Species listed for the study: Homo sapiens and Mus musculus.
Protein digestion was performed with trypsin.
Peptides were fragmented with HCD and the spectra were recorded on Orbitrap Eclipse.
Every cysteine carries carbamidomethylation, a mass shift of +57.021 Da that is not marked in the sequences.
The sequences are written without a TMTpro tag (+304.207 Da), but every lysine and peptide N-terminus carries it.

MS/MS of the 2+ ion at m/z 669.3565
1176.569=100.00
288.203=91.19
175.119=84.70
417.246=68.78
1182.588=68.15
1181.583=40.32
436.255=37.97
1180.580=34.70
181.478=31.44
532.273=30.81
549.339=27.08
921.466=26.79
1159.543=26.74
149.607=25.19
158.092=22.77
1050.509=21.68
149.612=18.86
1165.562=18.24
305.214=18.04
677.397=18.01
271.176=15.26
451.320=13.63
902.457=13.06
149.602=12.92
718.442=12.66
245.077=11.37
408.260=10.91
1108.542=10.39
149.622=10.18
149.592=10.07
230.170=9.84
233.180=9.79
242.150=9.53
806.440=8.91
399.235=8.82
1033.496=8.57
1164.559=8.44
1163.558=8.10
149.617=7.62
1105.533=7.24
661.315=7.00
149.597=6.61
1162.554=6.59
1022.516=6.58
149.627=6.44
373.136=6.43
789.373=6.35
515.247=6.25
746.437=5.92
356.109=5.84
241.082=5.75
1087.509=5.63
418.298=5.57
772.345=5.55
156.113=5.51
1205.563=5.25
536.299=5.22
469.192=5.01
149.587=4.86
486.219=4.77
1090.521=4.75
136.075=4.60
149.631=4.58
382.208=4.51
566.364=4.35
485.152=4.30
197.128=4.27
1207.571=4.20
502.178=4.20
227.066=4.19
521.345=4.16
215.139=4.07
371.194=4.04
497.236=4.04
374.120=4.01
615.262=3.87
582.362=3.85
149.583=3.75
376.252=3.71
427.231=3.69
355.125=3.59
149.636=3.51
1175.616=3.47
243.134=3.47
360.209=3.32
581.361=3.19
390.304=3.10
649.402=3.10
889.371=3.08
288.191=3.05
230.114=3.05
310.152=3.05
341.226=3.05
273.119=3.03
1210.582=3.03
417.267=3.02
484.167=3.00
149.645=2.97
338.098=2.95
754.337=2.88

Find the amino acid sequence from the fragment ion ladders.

With a charge of 2+, the precursor at m/z 669.3565 amounts to 1336.698 Da as a neutral molecule.

The y-ion series, read from the C-terminus, with a start of 19.018 (water plus a proton):
y1 175.119: +156.101 = R
y2 288.203: +113.084 = L/I
y3 417.246: +129.043 = E
y4 532.273: +115.027 = D
y5 661.315: +129.042 = E
y6 789.373: +128.058 = Q
y7 902.457: +113.084 = L/I
Remainder from the last y ion to MH+: 435.25 = M with the terminal +304.21

Series: b; read from: N-terminus; start: a proton (1.007):
b1 436.255: +435.248 = M with the terminal +304.21
b2 549.339: +113.084 = L/I
b3 677.397: +128.058 = Q
b4 806.440: +129.043 = E
b5 921.466: +115.026 = D
b6 1050.509: +129.043 = E
Gap from the last b ion to MH+ - H2O: 269.19 = a gap that may be L/I + R (this step gives no order)

MLQEDELR, calculated mass 1336.698 Da, is the peptide that was matched. Telling L from I takes more than these masses.

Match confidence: confident
Annotated peaks: 288.203 y2, 175.119 y1, 417.246 y3, 436.255 b1, 532.273 y4, 549.339 b2, 921.466 b5, 158.092 y1-NH3, 1050.509 b6, 305.214 tag ion, 677.397 b3, 271.176 y2-NH3, 902.457 y7, 245.077 int(ED), 408.260 a1, 242.150 int(LQ), 806.440 b4, 399.235 y3-H2O, 661.315 y5, 1022.516 a6, 373.136 int(QED), 789.373 y6, 515.247 y4-NH3, 356.109 int(EDE-H2O), 772.345 y6-NH3, 486.219 int(LQED), 502.178 int(QEDE), 227.066 int(ED-H2O), 521.345 a2, 215.139 int(EL-CO), 371.194 int(LQE), 374.120 int(EDE), 355.125 int(QED-H2O), 243.134 int(EL), 649.402 a3